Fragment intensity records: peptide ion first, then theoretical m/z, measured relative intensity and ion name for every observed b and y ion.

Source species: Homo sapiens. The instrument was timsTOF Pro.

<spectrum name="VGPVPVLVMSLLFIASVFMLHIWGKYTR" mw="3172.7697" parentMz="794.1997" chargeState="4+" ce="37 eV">
<x>353.218 549.340 624.346 662.424 726.384 761.492 810.426 819.435 854.953 911.495 985.029 1041.572 1060.569 1092.649 1141.630 1173.653</x>
<abundance>47 33 50 55 27 59 67 56 74 100 71 12 13 53 13 12</abundance>
<assignment>"b4+" "b6+" "y5+" "b7+" "y11++" "b8+" "y6+" "y13++" "y14++" "y15++" "y16++" "y17++" "y8+" "b11+" "y19++" "y9+"</assignment>
</spectrum>

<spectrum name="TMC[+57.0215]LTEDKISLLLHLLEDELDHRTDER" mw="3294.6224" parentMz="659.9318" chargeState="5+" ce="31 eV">
<x>233.095 304.162 393.126 407.202 419.188 506.210 520.236 521.257 585.779 643.292 707.813 764.355 813.396 820.897 889.427 928.423 945.969 1063.547 1102.569 1159.111</x>
<abundance>46 100 36 86 7 18 18 40 45 39 34 49 29 64 19 15 29 38 8 46</abundance>
<assignment>"b2+" "y2+" "b3+" "y6++" "y3+" "b4+" "y4+" "y8++" "y9++" "y10++" "y11++" "y12++" "y6+" "y13++" "y14++" "y7+" "y15++" "b18++" "y18++" "y19++"</assignment>
</spectrum>

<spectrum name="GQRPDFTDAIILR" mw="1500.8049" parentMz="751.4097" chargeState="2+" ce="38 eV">
<x>288.203 342.188 401.287 554.268 585.408 917.411 948.551 988.448 1063.578 1214.616</x>
<abundance>23 100 44 92 44 23 25 21 27 69</abundance>
<assignment>"y2+" "b3+" "y3+" "b5+" "y5+" "b8+" "y8+" "b9+" "y9+" "b11+"</assignment>
</spectrum>

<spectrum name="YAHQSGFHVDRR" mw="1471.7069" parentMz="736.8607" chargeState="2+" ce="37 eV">
<x>331.220 372.167 500.225 545.315 587.257 644.279 682.374 829.443 886.464 1027.474 1142.501</x>
<abundance>100 24 24 28 26 30 31 11 66 29 22</abundance>
<assignment>"y2+" "b3+" "b4+" "y4+" "b5+" "b6+" "y5+" "y6+" "y7+" "b9+" "b10+"</assignment>
</spectrum>

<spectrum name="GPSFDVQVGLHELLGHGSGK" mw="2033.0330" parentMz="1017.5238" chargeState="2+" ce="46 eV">
<x>291.166 348.188 389.182 485.247 504.209 542.268 603.277 655.352 731.336 768.436 830.404 897.479 1000.510 1034.538 1137.569 1147.622 1204.643 1303.712 1431.770</x>
<abundance>41 96 38 34 75 100 30 75 46 19 72 37 24 51 18 43 18 23 30</abundance>
<assignment>"y3+" "y4+" "b4+" "y5+" "b5+" "y6+" "b6+" "y7+" "b7+" "y8+" "b8+" "y9+" "b10+" "y10+" "b11+" "y11+" "y12+" "y13+" "y14+"</assignment>
</spectrum>

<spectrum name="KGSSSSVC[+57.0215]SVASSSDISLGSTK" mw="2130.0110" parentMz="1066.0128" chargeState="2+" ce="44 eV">
<x>273.156 360.188 392.214 447.220 505.298 592.330 793.351 1050.488 1081.537 1152.574 1426.611</x>
<abundance>42 66 62 51 19 21 89 51 55 100 51</abundance>
<assignment>"b3+" "b4+" "y4+" "b5+" "y5+" "y6+" "b8+" "b11+" "y11+" "y12+" "b15+"</assignment>
</spectrum>

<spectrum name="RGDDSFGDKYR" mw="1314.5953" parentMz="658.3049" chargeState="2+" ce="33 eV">
<x>329.157 338.182 444.184 466.277 531.216 638.326 735.306 850.333 872.426 987.453 1141.491</x>
<abundance>62 21 100 58 11 18 21 41 19 38 29</abundance>
<assignment>"b3+" "y2+" "b4+" "y3+" "b5+" "y5+" "b7+" "b8+" "y7+" "y8+" "b10+"</assignment>
</spectrum>

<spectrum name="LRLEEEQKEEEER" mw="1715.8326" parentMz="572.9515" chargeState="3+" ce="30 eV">
<x>270.192 304.162 383.277 385.706 410.196 433.204 474.225 512.319 513.783 538.746 562.247 578.304 603.268 641.362 642.825 691.289 707.346 724.331 770.404 802.382 819.384 898.463 947.443 1026.558</x>
<abundance>38 62 38 36 56 46 48 8 39 26 100 19 7 51 43 68 7 36 34 32 35 44 25 21</abundance>
<assignment>"b2+" "y2+" "b3+" "b6++" "y6++" "y3+" "y7++" "b4+" "b8++" "y8++" "y4+" "b9++" "y9++" "b5+" "b10++" "y5+" "b11++" "y11++" "b6+" "y12++" "y6+" "b7+" "y7+" "b8+"</assignment>
</spectrum>

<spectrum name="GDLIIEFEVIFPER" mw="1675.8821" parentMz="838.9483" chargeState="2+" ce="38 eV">
<x>286.140 304.162 399.224 401.214 512.308 548.283 641.350 661.367 760.435 788.419 889.478 1016.530 1036.546 1129.614 1165.589 1278.673</x>
<abundance>13 59 71 22 48 65 100 48 11 10 13 23 10 11 25 24</abundance>
<assignment>"b3+" "y2+" "b4+" "y3+" "b5+" "y4+" "b6+" "y5+" "y6+" "b7+" "y7+" "b9+" "y8+" "b10+" "y9+" "y10+"</assignment>
</spectrum>

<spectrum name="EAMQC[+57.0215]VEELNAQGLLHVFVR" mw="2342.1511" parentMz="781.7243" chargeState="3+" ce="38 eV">
<x>201.087 329.195 421.256 460.186 470.790 520.324 620.217 627.359 657.383 683.901 719.285 748.423 770.467 812.944 848.328 862.478 940.573 942.493 1068.631 1139.668</x>
<abundance>79 44 71 8 100 30 11 38 47 64 22 24 41 32 9 39 20 63 11 44</abundance>
<assignment>"b2+" "y5++" "y3+" "b4+" "y8++" "y4+" "b5+" "y11++" "y5+" "y12++" "b6+" "y13++" "y6+" "y14++" "b7+" "y15++" "y8+" "y16++" "y9+" "y10+"</assignment>
</spectrum>

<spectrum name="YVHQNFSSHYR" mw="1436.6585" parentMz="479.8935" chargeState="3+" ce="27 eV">
<x>238.124 325.156 338.182 400.198 455.712 475.241 482.220 519.741 528.257 562.273 588.271 632.281 637.805 642.299 649.305 789.368 796.374 876.400 910.417 1038.475 1175.534</x>
<abundance>11 18 31 60 23 42 21 39 18 100 38 25 12 20 55 20 4 11 36 30 9</abundance>
<assignment>"y3++" "y5++" "y2+" "b3+" "y7++" "y3+" "b8++" "y8++" "b4+" "y4+" "y9++" "b10++" "y10++" "b5+" "y5+" "b6+" "y6+" "b7+" "y7+" "y8+" "y9+"</assignment>
</spectrum>

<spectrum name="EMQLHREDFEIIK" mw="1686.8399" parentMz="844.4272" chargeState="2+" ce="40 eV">
<x>260.197 373.281 389.149 502.233 502.324 649.392 795.393 924.436 1039.463 1186.531</x>
<abundance>84 52 70 44 70 55 84 67 34 100</abundance>
<assignment>"y2+" "y3+" "b3+" "b4+" "y4+" "y5+" "b6+" "b7+" "b8+" "b9+"</assignment>
</spectrum>